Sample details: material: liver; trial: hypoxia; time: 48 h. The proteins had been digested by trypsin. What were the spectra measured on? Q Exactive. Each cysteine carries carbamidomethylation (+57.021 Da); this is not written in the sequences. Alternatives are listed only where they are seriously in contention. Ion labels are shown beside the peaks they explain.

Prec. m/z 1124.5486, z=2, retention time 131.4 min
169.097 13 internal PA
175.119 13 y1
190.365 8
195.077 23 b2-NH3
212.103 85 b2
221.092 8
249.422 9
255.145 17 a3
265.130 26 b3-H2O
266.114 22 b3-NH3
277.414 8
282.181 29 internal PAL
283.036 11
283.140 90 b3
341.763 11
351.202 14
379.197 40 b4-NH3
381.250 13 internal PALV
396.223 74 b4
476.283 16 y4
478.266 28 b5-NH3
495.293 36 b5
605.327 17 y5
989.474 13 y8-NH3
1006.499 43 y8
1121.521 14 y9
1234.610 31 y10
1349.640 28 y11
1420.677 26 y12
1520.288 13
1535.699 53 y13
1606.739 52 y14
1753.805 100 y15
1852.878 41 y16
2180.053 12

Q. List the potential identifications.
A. NPALVFADADLDQCIETTVR, probability 99%

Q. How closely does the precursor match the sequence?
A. The calculated m/z comes out at 1124.5494, for an error of -0.7 ppm.

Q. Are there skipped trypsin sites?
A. None present.